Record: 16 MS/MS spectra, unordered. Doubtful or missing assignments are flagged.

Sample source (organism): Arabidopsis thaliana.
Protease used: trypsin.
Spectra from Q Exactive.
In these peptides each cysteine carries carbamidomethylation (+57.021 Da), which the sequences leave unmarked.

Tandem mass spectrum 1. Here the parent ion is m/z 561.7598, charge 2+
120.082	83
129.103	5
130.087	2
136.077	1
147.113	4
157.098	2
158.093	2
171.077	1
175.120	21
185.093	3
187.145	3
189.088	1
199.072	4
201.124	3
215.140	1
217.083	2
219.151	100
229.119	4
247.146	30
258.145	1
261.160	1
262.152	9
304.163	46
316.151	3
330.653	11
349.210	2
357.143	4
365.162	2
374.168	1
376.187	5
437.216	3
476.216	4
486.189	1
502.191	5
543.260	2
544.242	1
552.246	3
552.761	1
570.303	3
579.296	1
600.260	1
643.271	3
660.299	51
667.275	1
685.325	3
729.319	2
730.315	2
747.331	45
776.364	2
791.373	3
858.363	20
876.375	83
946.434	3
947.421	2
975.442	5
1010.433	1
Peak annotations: 219.151 [a2], 120.082 [Imm-F], 876.375 [y8], 660.299 [y6], 304.163 [y2], 747.331 [y7], 247.146 [b2], 175.120 [y1], 858.363 [y8-H2O], 330.653 [y6^2+], 975.442 [y9], 376.187 [b3], 357.143 [int PSGD], 229.119 [int VE], 476.216 [y4], 199.072 [int ES-H2O], 316.151 [int VES], 643.271 [y6-NH3], 201.124 [int VE-CO], 185.093 [int SP], 217.083 [int ES], 158.093 [y1-NH3], 729.319 [y7-H2O], 365.162 [y7-H2O^2+], 157.098 [int SP-CO], 189.088 [int ES-CO], 374.168 [y7^2+], 486.189 [int PSGDE]
Peptide: FVESPSGDER
Estimated probability: 99%

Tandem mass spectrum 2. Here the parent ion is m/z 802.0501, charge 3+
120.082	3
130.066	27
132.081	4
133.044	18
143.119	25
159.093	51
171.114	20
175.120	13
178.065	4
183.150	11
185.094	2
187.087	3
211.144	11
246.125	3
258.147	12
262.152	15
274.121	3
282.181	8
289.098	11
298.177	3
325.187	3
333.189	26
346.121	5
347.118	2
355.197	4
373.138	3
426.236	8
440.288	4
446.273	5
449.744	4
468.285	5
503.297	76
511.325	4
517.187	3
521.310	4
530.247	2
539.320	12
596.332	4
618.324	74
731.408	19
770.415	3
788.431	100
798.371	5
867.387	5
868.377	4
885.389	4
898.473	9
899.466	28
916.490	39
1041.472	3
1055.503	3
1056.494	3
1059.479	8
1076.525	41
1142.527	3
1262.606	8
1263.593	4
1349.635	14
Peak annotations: 788.431 [y8], 503.297 [y5], 618.324 [y6], 159.093 [Imm-W], 1076.525 [y10], 916.490 [y9], 899.466 [y9-NH3], 333.189 [y3], 143.119 [a2], 171.114 [b2], 731.408 [y7], 133.044 [Imm-C(cam)], 262.152 [y2], 1349.635 [y12], 175.120 [y1], 539.320 [b6], 258.147 [b3], 183.150 [int PL-CO], 289.098 [int CQ], 211.144 [int PL], 898.473 [y9-H2O], 282.181 [int PLA], 426.236 [int PLAGS], 1262.606 [y11], 1059.479 [y10-NH3], 346.121 [int CQG], 446.273 [y4], 468.285 [b5], 521.310 [b6-H2O], 355.197 [b4], 440.288 [a5], 449.744 [y9-H2O^2+], 511.325 [a6], 274.121 [int SW], 246.125 [int SW-CO], 1142.527 [b12], 1055.503 [b11], 373.138 [int NEE], 298.177 [int LSP], 770.415 [y8-H2O], 347.118 [int WC], 530.247 [y10-NH3^2+], 185.094 [int SP]
Peptide: GLSPLAGSNEESWCQGLDGLASR
Estimated probability: 99%

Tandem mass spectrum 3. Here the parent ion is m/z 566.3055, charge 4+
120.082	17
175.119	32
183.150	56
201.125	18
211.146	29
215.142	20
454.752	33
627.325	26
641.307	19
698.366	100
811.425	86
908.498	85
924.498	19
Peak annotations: 698.366 [y6], 811.425 [b7], 908.498 [y8], 183.150 [int PI-CO], 454.752 [y8^2+], 175.119 [y1], 211.146 [int PI], 627.325 [y5], 215.142 [int LT], 924.498 [b8], 641.307 [b5], 201.125 [int SL], 120.082 [Imm-F]
Peptide: LFDHQLGLESLTPIASIHDR
Estimated probability: 90%

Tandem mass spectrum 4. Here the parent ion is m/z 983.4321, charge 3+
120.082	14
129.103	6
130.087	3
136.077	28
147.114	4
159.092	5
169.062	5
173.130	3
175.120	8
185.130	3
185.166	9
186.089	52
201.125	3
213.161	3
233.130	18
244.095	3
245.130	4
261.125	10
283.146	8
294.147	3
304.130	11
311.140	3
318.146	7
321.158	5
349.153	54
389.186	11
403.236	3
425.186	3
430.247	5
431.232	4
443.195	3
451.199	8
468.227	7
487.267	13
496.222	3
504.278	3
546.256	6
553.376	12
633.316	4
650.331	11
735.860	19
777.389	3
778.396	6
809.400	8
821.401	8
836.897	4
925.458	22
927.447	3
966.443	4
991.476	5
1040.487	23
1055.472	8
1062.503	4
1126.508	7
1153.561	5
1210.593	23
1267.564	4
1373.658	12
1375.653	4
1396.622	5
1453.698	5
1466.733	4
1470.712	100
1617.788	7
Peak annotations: 120.082 [Imm-F], 1055.472 [y9], 821.401 [y7], 175.120 [y1], 1126.508 [y10], 991.476 [y9-CH4SO], 1062.503 [y10-CH4SO], 633.316 [y5], 294.147 [b3-H2O], 425.186 [b4-H2O], 504.278 [y4], 443.195 [b4]
Peptide: [Acetyl]-ATPMVEDTSSFEEDQLASM[Oxidation]STEDITR
Estimated probability: 90%

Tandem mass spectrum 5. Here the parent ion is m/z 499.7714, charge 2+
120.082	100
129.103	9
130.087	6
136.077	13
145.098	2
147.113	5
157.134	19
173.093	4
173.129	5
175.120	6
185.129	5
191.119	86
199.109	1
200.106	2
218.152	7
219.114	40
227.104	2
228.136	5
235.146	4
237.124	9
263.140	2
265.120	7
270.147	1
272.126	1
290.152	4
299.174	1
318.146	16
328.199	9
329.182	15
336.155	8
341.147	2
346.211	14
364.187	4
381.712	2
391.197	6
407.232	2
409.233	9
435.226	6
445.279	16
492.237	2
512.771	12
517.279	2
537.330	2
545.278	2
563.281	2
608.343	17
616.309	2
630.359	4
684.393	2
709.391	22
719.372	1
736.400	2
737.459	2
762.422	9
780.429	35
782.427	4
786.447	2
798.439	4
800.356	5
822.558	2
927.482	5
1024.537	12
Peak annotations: 120.082 [Imm-F], 191.119 [a2], 219.114 [b2], 780.429 [y7], 709.391 [y6], 608.343 [y5], 445.279 [y4], 318.146 [int ATY-H2O], 329.182 [y3-NH3], 346.211 [y3], 136.077 [Imm-Y], 237.124 [int TY-CO], 328.199 [y3-H2O], 762.422 [y7-H2O], 129.103 [y1-H2O], 336.155 [int ATY], 265.120 [int TY], 218.152 [y2], 391.197 [b4], 130.087 [y1-NH3], 435.226 [int ATYV], 147.113 [y1], 228.136 [int VQ], 290.152 [b3], 235.146 [int YV-CO], 173.093 [int AT], 364.187 [int TYV], 145.098 [int AT-CO], 200.106 [int QA], 381.712 [y7-H2O^2+], 263.140 [int YV], 299.174 [int VQA]
Peptide: AFATYVQAK
Estimated probability: 99%

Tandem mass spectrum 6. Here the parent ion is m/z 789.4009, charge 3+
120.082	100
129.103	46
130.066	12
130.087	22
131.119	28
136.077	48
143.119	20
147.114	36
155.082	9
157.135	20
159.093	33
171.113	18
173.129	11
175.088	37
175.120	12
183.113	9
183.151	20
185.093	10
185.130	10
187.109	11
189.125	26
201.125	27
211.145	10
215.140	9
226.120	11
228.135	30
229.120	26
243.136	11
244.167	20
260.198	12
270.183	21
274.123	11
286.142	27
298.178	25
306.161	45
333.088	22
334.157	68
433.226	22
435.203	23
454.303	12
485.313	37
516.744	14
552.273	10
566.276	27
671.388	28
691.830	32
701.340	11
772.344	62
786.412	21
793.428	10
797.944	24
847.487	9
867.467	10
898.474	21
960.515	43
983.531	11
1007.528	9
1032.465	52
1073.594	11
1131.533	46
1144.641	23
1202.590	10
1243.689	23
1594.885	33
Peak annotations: 772.344 [b7], 1032.465 [b9], 136.077 [Imm-Y], 1131.533 [b10], 566.276 [b10^2+], 189.125 [y2], 435.203 [b8^2+], 171.113 [y2-H2O]
Peptide: RPASNMDPYVVTSMIAETTILG
Estimated probability: 60%
Runners-up: anything else, 40%

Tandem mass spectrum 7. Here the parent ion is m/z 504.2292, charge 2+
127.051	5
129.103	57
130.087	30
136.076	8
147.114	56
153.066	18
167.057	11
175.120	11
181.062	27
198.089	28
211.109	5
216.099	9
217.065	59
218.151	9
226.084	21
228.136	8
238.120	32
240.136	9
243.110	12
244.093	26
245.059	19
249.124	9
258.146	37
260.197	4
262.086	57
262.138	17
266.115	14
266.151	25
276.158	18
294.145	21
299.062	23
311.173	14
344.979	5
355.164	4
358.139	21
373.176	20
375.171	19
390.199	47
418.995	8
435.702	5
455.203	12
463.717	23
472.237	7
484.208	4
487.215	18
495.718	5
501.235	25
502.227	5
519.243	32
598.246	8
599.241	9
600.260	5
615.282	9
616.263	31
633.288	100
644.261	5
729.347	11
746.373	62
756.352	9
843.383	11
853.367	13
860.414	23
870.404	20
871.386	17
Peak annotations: 633.288 [y5], 746.373 [y6], 129.103 [y1-H2O], 262.086 [b2], 147.114 [y1], 390.199 [y3], 258.146 [y2-H2O], 519.243 [y4], 616.263 [y5-NH3], 130.087 [y1-NH3], 198.089 [b2-CH4SO], 244.093 [int NE], 501.235 [y4-H2O], 860.414 [y7], 226.084 [int NE-H2O], 358.139 [b3-NH3], 373.176 [y3-NH3], 245.059 [b2-NH3], 375.171 [b3], 276.158 [y2], 311.173 [b3-CH4SO], 843.383 [y7-NH3], 729.347 [y6-NH3], 216.099 [int NE-CO], 615.282 [y5-H2O], 228.136 [int NL], 495.718 [precursor-NH3^2+]
Peptide: M[Oxidation]NLNENEK
Estimated probability: 99%

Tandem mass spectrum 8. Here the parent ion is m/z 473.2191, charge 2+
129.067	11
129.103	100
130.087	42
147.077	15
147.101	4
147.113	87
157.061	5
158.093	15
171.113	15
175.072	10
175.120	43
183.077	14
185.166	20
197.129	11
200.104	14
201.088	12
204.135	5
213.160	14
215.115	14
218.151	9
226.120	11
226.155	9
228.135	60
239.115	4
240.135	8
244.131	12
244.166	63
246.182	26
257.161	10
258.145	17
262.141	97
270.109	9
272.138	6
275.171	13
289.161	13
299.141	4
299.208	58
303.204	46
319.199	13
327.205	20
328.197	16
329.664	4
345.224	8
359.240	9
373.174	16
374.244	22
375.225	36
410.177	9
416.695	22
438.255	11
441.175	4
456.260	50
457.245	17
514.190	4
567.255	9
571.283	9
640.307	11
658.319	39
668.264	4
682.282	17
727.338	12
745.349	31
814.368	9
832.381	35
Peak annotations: 129.103 [y1-H2O], 147.113 [y1], 456.260 [y4], 130.087 [y1-NH3], 658.319 [y6], 832.381 [y8], 745.349 [y7], 416.695 [y8^2+], 373.174 [y7^2+], 183.077 [b2-H2O], 319.199 [y3], 201.088 [b2], 727.338 [y7-H2O], 640.307 [y6-H2O], 218.151 [y2], 571.283 [y5], 270.109 [b3-H2O], 814.368 [y8-H2O], 329.664 [y6^2+], 441.175 [int SDHT]
Peptide: [Acetyl]-ASSSDHTAK
Estimated probability: 99%

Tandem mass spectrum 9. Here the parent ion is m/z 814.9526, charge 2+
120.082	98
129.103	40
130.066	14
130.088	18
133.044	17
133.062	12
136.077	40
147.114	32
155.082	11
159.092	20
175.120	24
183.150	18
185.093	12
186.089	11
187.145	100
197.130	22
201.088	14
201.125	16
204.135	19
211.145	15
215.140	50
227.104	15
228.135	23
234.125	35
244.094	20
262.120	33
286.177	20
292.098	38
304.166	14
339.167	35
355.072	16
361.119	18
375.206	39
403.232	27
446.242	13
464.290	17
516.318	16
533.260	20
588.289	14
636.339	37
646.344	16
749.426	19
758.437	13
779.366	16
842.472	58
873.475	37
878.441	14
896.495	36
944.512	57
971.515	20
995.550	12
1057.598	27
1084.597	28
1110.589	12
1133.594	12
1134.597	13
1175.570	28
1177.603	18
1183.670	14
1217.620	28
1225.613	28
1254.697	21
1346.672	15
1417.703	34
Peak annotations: 120.082 [Imm-F], 842.472 [y8], 129.103 [y1-H2O], 375.206 [b3], 234.125 [a2], 262.120 [b2], 147.114 [y1], 1084.597 [y10], 1254.697 [y12], 533.260 [y5], 971.515 [y9], 749.426 [y14-NH3^2+], 130.088 [y1-NH3], 646.344 [y6], 1183.670 [y11], 446.242 [b4]
Peptide: NFIAVLEPVIGEAEK
Estimated probability: 99%

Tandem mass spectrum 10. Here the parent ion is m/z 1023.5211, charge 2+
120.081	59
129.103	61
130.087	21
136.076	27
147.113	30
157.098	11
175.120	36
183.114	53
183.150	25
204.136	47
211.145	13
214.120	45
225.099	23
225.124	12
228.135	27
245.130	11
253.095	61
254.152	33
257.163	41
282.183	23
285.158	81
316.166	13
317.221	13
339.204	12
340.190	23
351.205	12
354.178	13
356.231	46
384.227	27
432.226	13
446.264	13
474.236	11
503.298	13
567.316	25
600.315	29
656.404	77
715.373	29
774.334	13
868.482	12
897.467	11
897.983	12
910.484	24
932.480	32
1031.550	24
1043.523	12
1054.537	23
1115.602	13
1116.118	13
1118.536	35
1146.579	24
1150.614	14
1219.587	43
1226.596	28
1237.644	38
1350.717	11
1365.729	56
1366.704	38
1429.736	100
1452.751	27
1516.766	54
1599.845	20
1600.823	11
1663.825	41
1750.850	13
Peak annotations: 129.103 [y1-H2O], 253.095 [b2], 120.081 [Imm-F], 1237.644 [y12], 147.113 [y1], 567.316 [y5], 225.099 [a2], 130.087 [y1-NH3], 1150.614 [y11], 1350.717 [y13], 897.467 [y17^2+]
Peptide: DHPFAQLSGADNIIAFTTK
Estimated probability: 90%

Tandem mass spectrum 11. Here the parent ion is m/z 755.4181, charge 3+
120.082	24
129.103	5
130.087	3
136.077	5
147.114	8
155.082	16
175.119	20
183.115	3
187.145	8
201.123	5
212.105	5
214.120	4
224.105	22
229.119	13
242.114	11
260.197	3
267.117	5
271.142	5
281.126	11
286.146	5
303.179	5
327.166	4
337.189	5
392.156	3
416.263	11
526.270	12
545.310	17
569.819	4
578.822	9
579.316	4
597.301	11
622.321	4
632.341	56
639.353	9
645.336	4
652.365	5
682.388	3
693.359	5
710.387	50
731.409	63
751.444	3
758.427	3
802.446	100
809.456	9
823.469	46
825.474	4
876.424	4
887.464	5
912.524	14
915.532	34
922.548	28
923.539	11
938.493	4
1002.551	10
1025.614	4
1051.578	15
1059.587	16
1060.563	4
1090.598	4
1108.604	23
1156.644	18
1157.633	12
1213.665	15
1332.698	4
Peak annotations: 802.446 [y7], 731.409 [y6], 632.341 [y5], 710.387 [b7], 823.469 [b8], 915.532 [y8], 922.548 [b9], 1108.604 [b11], 224.105 [int PGS-H2O], 175.119 [y1], 1156.644 [y11], 545.310 [y4], 1059.587 [y10], 155.082 [int GP], 1051.578 [b10], 1213.665 [y12], 229.119 [int VE], 416.263 [y3], 597.301 [int PTQAQA], 242.114 [int PGS], 1002.551 [y9], 578.822 [y11^2+], 639.353 [b6], 201.123 [int SL], 693.359 [b7-NH3], 303.179 [y2], 212.105 [int GPG], 271.142 [int AQA], 327.166 [int PTQ], 1090.598 [b11-H2O], 622.321 [b6-NH3], 569.819 [y11-H2O^2+], 1332.698 [b14-NH3], 682.388 [a7], 183.115 [int SL-H2O]
Peptide: IPTQAQAIVEGPGSLAVSELQR
Estimated probability: 99%

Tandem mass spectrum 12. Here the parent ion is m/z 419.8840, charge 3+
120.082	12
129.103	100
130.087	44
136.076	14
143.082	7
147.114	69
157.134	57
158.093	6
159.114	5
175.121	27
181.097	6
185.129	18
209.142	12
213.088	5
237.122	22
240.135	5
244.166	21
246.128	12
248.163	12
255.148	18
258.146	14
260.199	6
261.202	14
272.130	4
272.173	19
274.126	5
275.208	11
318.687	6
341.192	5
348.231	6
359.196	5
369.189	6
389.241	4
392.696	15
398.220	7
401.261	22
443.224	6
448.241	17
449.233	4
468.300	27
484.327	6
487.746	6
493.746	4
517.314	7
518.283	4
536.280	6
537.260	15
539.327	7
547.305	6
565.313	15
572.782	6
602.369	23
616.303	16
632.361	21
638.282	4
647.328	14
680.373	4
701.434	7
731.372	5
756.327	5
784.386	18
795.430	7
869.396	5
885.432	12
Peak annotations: 129.103 [y1-H2O], 147.114 [y1], 157.134 [a2], 130.087 [y1-NH3], 244.166 [a3], 784.386 [y6], 185.129 [b2], 537.260 [y9^2+], 392.696 [y6^2+], 647.328 [y5], 258.146 [y2-H2O], 885.432 [y7], 443.224 [y7^2+], 572.782 [y10^2+], 869.396 [b8], 518.283 [y4], 493.746 [y8^2+], 389.241 [y3]
Peptide: LASTTHEELEK
Estimated probability: 99%

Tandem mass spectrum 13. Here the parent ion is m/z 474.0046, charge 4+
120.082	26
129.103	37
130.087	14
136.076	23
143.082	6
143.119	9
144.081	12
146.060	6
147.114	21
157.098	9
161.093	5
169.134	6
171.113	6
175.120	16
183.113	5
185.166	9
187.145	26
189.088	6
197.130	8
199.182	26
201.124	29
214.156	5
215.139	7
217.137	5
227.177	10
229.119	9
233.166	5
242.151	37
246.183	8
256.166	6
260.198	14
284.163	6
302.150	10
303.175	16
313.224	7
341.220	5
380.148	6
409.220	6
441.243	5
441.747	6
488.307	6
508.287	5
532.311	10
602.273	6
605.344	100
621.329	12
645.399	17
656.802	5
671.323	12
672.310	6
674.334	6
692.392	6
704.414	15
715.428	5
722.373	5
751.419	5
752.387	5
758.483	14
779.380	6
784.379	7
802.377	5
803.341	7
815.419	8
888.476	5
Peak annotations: 199.182 [a2], 175.120 [y1], 227.177 [b2], 815.419 [y7], 784.379 [y14^2+], 656.802 [y11^2+], 752.387 [y14-CH4SO^2+]
Peptide: IIVGVVEACHSLGVM[Oxidation]HR
Estimated probability: 90%

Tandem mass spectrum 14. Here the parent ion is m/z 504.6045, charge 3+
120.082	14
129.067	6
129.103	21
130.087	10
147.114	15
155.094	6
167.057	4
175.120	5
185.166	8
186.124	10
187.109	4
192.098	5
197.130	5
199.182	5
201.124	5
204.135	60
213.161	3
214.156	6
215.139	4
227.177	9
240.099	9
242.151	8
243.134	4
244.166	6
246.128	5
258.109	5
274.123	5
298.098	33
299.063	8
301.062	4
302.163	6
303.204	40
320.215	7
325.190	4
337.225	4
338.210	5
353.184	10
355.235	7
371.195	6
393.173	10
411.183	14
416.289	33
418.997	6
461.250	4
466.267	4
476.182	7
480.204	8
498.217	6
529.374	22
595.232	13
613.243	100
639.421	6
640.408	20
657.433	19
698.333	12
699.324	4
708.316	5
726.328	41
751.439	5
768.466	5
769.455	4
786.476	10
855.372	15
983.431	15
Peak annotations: 613.243 [b5], 204.135 [y2], 726.328 [b6], 303.204 [y3], 416.289 [y4], 298.098 [b2], 529.374 [y5], 129.103 [y1-H2O], 640.408 [y6-NH3], 657.433 [y6], 983.431 [b8], 855.372 [b7], 147.114 [y1], 411.183 [b3], 595.232 [b5-H2O], 698.333 [a6], 786.476 [y7], 353.184 [int LEQ-H2O], 130.087 [y1-NH3], 186.124 [y2-H2O], 393.173 [b3-H2O], 227.177 [int IL], 240.099 [int EQ-H2O], 242.151 [int QI], 480.204 [b4-H2O], 185.166 [int LV-CO], 476.182 [int CLSD], 355.235 [int QIL], 371.195 [int LEQ], 214.156 [int QI-CO], 498.217 [b4], 768.466 [y7-H2O], 258.109 [int EQ], 246.128 [int CL-CO], 201.124 [int LS], 708.316 [b6-H2O], 274.123 [int CL], 199.182 [int IL-CO], 187.109 [y2-NH3], 215.139 [int LE-CO], 769.455 [y7-NH3], 243.134 [int LE], 213.161 [int LV]
Peptide: HCLSDLEQILVGK
Estimated probability: 99%

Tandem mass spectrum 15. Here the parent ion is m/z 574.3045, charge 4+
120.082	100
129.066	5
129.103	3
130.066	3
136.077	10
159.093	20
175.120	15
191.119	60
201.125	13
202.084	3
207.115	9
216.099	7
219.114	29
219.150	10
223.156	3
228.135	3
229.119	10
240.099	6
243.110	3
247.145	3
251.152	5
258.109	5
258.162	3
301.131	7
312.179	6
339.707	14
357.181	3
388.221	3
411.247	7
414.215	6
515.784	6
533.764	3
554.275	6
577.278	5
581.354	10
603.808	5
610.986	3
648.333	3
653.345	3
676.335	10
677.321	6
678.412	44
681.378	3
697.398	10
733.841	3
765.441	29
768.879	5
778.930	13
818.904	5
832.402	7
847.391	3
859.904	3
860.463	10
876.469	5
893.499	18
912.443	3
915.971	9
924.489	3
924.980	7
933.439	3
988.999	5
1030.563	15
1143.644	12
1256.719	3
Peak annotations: 120.082 [Imm-F], 191.119 [a2], 678.412 [y6], 765.441 [y7], 219.114 [b2], 893.499 [y8], 175.120 [y1], 1030.563 [y9], 339.707 [y6^2+], 201.125 [int VE-CO], 778.930 [y13^2+], 1143.644 [y10], 581.354 [y5], 136.077 [Imm-Y], 219.150 [int FV-CO], 229.119 [int VE], 697.398 [y12^2+], 860.463 [y14^2+], 915.971 [y15-NH3^2+], 216.099 [int QS], 411.247 [y3], 301.131 [int YH], 414.215 [int YHI], 312.179 [y2], 240.099 [int EQ-H2O], 515.784 [y9^2+], 258.109 [int EQ], 577.278 [int YYHI], 251.152 [int HI], 876.469 [y8-NH3], 924.489 [y15^2+], 247.145 [int FV], 1256.719 [y11], 357.181 [int VEQ], 223.156 [int HI-CO]
Peptide: AFVEQYYHILHQSPGLVHR
Estimated probability: 99%

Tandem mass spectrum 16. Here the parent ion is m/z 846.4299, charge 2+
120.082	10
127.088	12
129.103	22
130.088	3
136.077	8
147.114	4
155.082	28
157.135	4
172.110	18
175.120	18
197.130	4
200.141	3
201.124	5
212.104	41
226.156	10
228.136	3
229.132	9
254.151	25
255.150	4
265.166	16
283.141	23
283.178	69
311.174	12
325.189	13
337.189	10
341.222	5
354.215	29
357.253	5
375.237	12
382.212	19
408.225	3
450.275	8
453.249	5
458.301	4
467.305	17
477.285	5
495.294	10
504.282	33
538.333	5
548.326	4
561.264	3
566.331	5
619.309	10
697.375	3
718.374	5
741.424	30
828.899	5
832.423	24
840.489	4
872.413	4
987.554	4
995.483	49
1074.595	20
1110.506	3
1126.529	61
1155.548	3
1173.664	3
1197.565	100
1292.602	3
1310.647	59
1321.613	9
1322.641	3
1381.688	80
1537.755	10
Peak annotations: 1197.565 [y10], 1381.688 [y12], 283.178 [a4], 1126.529 [y9], 1310.647 [y11], 995.483 [y8], 212.104 [b3], 504.282 [y4], 354.215 [a5], 155.082 [b2], 254.151 [int PGV], 832.423 [y7], 382.212 [b5], 175.120 [y1], 325.189 [int PGVA], 375.237 [y3], 311.174 [b4], 127.088 [a2], 619.309 [y5], 1537.755 [y14], 495.294 [b6], 136.077 [Imm-Y], 718.374 [y6], 341.222 [int GVAL], 566.331 [b7], 477.285 [b6-H2O], 201.124 [int SI], 548.326 [b7-H2O], 697.375 [b8], 228.136 [int GVA]
Peptide: GPGVALAMYNVDESIR
Estimated probability: 99%